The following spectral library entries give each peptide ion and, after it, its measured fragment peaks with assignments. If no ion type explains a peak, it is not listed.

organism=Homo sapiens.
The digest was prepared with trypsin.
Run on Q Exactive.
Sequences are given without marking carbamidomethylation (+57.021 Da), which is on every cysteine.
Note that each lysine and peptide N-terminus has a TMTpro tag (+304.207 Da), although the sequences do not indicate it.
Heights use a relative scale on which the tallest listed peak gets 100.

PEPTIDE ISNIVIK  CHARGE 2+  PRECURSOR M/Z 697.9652
[305.214:40] [intact tag]
[390.302:22] [a(1)]
[418.298:74] [b(1)]
[505.325:16] [b(2)]
[564.403:42] [y(2)]
[619.370:29] [b(3)]
[663.470:45] [y(3)]
[704.460:23] [a(4)]
[732.454:50] [b(4)]
[831.524:100] [b(5)]
[944.606:82] [b(6)]
[977.628:94] [y(6)]
How sure: 85%
Competing matches: LSNIVLK, 15%

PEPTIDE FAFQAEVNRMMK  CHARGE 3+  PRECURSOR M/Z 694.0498
[305.214:64] [intact tag]
[424.288:43] [a(1)]
[451.320:100] [y(1)]
[452.278:100] [b(1)]
[523.319:96] [b(2)]
[582.359:61] [y(2)]
[642.394:20] [a(3)]
[670.388:81] [b(3)]
[713.401:64] [y(3)]
[798.445:40] [b(4)]
[869.487:48] [b(5)]
[998.525:84] [b(6)]
How sure: 99%

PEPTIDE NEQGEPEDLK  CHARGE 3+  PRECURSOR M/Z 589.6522
[305.215:8] [intact tag]
[342.131:36] [PED internal]
[419.258:12] [b(1)]
[451.320:91] [y(1)]
[453.266:8] [y(5)++]
[455.213:6] [PEDL internal]
[548.299:27] [b(2)]
[564.403:43] [y(2)]
[676.358:18] [b(3)]
[679.430:47] [y(3)]
[733.380:27] [b(4)]
[808.472:12] [y(4)]
[834.427:13] [a(5)]
[862.421:100] [b(5)]
[905.527:44] [y(5)]
How sure: 99%

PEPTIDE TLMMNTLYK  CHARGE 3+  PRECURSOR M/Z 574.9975
[305.214:7] [intact tag]
[451.318:51] [y(1)]
[519.345:16] [b(2)]
[614.381:100] [y(2)]
[650.384:35] [b(3)]
[727.464:17] [y(3)]
[781.423:25] [b(4)]
How sure: 99%